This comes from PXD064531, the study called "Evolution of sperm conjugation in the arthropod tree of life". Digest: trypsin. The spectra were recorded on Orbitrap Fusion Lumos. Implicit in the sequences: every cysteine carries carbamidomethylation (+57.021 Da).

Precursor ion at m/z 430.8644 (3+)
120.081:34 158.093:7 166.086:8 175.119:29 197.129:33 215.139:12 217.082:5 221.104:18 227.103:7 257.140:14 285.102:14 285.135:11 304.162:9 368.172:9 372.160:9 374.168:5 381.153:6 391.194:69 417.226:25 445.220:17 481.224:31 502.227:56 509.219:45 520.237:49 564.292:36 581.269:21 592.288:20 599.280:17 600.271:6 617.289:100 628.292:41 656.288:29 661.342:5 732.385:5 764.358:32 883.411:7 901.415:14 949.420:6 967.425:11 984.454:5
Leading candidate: ELM[+15.9949]HFPESER - near certain
Modified residues: oxidation on M3
Calculated mass: 1289.5710 Da
Mass error: +0.3 ppm
Bonds covered: 8 of 9
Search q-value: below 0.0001
Precursor neutral mass: 1289.571 Da
Fragment annotation: 120.08 -> imm. F, 158.09 -> y1-17, 175.12 -> y1, 215.14 -> a2, 217.08 -> int ES, 227.10 -> int PE, 257.14 -> int HF-28, 285.10 -> int M[+15.9949]H, 285.14 -> int HF, 304.16 -> y2, 372.16 -> b3-18, 374.17 -> y3-17, 391.19 -> y3, 502.23 -> y4-18, 509.22 -> b4-18, 520.24 -> y4, 581.27 -> y9^2, 599.28 -> y5-18, 617.29 -> y5, 656.29 -> b5-18, 764.36 -> y6, 883.41 -> y7-18, 901.42 -> y7, 984.45 -> y8-64